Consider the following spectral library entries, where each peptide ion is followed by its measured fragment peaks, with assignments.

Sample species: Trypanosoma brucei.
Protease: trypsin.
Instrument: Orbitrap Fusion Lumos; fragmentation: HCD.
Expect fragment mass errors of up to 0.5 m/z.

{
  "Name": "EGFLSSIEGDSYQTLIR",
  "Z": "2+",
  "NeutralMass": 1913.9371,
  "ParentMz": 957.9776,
  "ms2": {"175.2": [27, "y1"], "187.1": [23, "b2"], "203.1": 10, "242.2": 21, "243.2": 10, "270.1": 11, "288.2": [18, "y2"], "298.2": 13, "316.2": [13, "b3-18"], "334.2": [41, "b3"], "339.2": 16, "369.2": 13, "376.1": 12, "401.3": [20, "y3"], "417.3": 10, "419.3": [11, "a4"], "426.3": 11, "429.2": [11, "b4-18"], "438.3": 10, "444.3": 14, "445.2": 10, "466.3": 65, "467.2": 15, "502.5": [14, "y4"], "516.2": [18, "b5-18"], "551.5": 9, "585.4": 11, "603.4": [14, "b6-18"], "630.4": [12, "y5"], "659.3": 10, "680.5": 11, "702.3": 9, "761.4": 11, "873.8": 10, "880.6": [40, "y7"], "881.6": [13, "y7 iso1"], "940.4": 14, "990.7": 53, "991.7": 31, "995.5": [14, "y8"], "1052.6": [67, "y9"], "1053.5": [28, "y9 iso1"], "1137.6": 34, "1138.7": 21, "1164.6": [10, "y10-17"], "1181.6": [100, "y10"], "1182.6": [41, "y10 iso1"], "1294.7": [36, "y11"], "1295.7": [20, "y11 iso1"], "1300.8": 15, "1301.8": 17, "1357.8": 65, "1358.8": 49, "1359.8": 11, "1363.7": [19, "y12-18"], "1364.7": 10, "1381.8": [57, "y12"], "1382.8": [30, "y12 iso1"], "1450.8": [10, "y13-18"], "1468.8": [75, "y13"], "1469.8": [47, "y13 iso1"], "1470.8": 32, "1471.9": 22, "1581.9": [13, "y14"]}
}
Match confidence: confident, 99%

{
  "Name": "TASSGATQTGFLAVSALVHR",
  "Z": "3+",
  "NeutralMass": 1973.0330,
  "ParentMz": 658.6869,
  "ms2": {"173.2": [56, "b2"], "175.2": [68, "y1"], "185.2": 19, "212.3": 24, "216.2": 20, "228.2": 33, "230.2": 39, "246.3": 52, "285.2": 19, "288.3": 25, "303.2": 29, "311.3": 18, "312.3": [29, "y2"], "313.3": 19, "314.2": 22, "316.3": 19, "327.3": 22, "329.2": [31, "b4-18"], "331.2": 31, "344.2": 23, "385.3": 25, "386.3": 24, "411.4": [32, "y3"], "412.3": 21, "413.4": 19, "414.3": 25, "427.2": 19, "430.3": 20, "432.3": 45, "457.3": [18, "b6-18"], "512.3": 21, "513.3": 18, "524.4": [29, "y4"], "528.3": 20, "529.3": 23, "530.3": 22, "540.3": 18, "545.2": 21, "546.3": 30, "560.4": 22, "595.4": [47, "y5"], "596.4": [19, "y5 iso1"], "612.3": 18, "613.3": 22, "622.4": 22, "623.4": 26, "640.4": 50, "641.4": 66, "642.4": 44, "682.5": [100, "y6"], "683.4": [42, "y6 iso1"], "781.6": [66, "y7"], "782.5": 29, "852.6": [85, "y8"], "853.6": [38, "y8 iso1"], "900.6": [43, "b19(2+)"], "901.7": 35, "965.7": [52, "y9"], "966.6": [28, "y9 iso1"], "1112.7": [19, "y10"], "1169.8": [50, "y11"], "1170.8": [30, "y11 iso1"], "1270.8": [48, "y12"], "1271.8": [32, "y12 iso1"]}
}
Match confidence: confident, 99%

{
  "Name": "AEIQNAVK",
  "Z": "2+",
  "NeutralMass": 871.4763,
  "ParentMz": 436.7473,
  "ms2": {"99.1": 7, "101.1": 12, "102.1": 44, "110.1": 9, "129.2": [25, "y1-18"], "130.2": 19, "131.2": 13, "136.1": 6, "147.2": [29, "y1"], "155.1": 30, "156.0": 6, "158.1": 7, "173.1": [100, "a2"], "174.1": 8, "175.1": 10, "186.1": 11, "197.2": 16, "201.1": [50, "b2"], "202.1": 5, "208.1": 4, "209.1": 4, "215.2": 9, "225.1": 12, "226.1": 9, "242.2": 23, "243.1": 19, "246.2": [17, "y2"], "268.1": 5, "269.2": 5, "271.3": 5, "285.2": 16, "296.2": [10, "b3-18"], "297.2": 15, "314.2": [24, "b3"], "315.2": 7, "317.2": [13, "y3"], "342.2": 8, "351.2": 5, "353.2": 6, "356.2": 17, "357.2": 4, "368.2": 9, "395.2": 6, "396.3": 8, "397.3": 4, "399.3": 5, "410.2": 5, "413.2": 11, "414.3": 10, "419.3": 5, "427.3": 20, "428.3": 6, "431.3": [27, "y4"], "432.3": [7, "y4 iso1"], "467.3": 5, "538.3": [7, "b5-18"], "539.3": 4, "541.4": 11, "542.3": [30, "y5-17"], "543.3": [8, "y5-17 iso1"], "559.4": [26, "y5"], "560.4": [10, "y5 iso1"], "672.4": [29, "y6"], "673.5": [10, "y6 iso1"]}
}
Match confidence: confident, 99%